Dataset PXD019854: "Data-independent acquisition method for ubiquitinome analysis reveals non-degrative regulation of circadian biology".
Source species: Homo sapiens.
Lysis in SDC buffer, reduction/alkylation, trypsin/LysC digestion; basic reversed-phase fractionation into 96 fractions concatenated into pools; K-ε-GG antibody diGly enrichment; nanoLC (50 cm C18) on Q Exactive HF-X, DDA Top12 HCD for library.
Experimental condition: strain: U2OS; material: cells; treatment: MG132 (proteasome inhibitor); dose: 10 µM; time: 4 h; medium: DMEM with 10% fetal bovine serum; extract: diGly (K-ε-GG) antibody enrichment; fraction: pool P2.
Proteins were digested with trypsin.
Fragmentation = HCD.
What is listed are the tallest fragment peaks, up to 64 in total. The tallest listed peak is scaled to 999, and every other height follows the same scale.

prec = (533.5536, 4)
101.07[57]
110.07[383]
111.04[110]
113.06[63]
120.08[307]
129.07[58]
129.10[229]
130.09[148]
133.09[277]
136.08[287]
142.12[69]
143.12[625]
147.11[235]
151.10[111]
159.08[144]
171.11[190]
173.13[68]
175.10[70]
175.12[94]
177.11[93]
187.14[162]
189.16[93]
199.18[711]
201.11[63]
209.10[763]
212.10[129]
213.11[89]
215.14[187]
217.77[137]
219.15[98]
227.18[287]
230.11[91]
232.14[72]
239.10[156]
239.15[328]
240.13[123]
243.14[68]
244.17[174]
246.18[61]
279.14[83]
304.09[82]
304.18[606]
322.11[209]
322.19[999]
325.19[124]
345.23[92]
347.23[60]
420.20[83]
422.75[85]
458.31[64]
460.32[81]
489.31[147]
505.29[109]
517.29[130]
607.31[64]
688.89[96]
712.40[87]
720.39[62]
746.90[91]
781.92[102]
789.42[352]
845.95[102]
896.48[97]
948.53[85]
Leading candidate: ILITGAADSK(+114.04)VHVHDLTVK 99%
Formula: C94H159N27O29
Calculated monoisotopic mass: 2130.1797 Da
Mass error: +2.6 ppm
Share of listed intensity explained: 26%
Bonds covered: 11 of 18
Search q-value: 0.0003
Protein match: WD and tetratricopeptide repeats protein 1 (WDTC1, Q8N5D0)
Residues: 106-124
Measured neutral mass: 2130.185 Da
Stretches of unproven order: G5-A6, A7-D8, S9-V11, H12-V13, H14-D15
Fragment assignments: 110.07 (imm(H)), 129.10 (y1-18), 130.09 (y1-17), 147.11 (y1), 199.18 (a2), 212.10 (internal TGA-18), 227.18 (b2), 230.11 (internal TGA), 246.18 (y2), 347.23 (y3), 460.32 (y4), 688.89 (y11^2), 712.40 (y6), 781.92 (y13^2), 845.95 (y15^2), 896.48 (y16^2), 948.53 (y8)